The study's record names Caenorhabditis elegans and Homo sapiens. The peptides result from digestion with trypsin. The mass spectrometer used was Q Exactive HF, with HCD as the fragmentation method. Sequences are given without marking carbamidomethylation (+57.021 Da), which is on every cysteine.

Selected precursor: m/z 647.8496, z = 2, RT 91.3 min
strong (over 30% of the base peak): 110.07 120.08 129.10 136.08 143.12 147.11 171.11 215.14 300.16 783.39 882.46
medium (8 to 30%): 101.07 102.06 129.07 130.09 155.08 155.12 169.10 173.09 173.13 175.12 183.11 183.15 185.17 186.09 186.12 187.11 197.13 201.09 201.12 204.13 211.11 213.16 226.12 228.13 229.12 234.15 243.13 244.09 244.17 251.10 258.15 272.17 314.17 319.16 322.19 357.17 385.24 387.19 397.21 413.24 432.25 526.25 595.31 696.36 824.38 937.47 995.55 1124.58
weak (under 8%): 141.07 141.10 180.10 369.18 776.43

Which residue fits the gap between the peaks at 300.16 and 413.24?
For a gap of 113.08, the match is leucine or isoleucine (L/I), with residue mass 113.08.

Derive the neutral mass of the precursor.
M = (m/z − 1.00728) × 2 = 1293.685 Da.

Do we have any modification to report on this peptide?
None to report.

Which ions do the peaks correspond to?
imm. E (102.06), y1-H2O (129.10), y1-NH3 (130.09), imm. Y (136.08), a2 (143.12), y1 (147.11), int. VS-H2O (169.10), b2 (171.11), int. AE-CO (173.09), int. IV-CO (185.17), int. VS (187.11), int. AE (201.09), int. IV (213.16), int. EI-CO (215.14), y2 (234.15), int. EI (243.13), int. YS (251.10), int. SGL (258.15), b3 (300.16), int. AEI (314.17), a4 (385.24), int. SGLE (387.19), y3 (397.21), b4 (413.24), y4 (526.25), y6 (696.36), y7 (783.39), y8 (882.46), y9 (995.55), y10 (1124.58)

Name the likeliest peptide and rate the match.
- VAEIVSGLEYSK - 0.99
Another precursor seems to contribute: INELNDYLDGK (2+, m/z 647.32): y2 (204.13), b2 (228.13), y3 (319.16), y4 (432.25), y5 (595.31), y7 (824.38), y8 (937.47)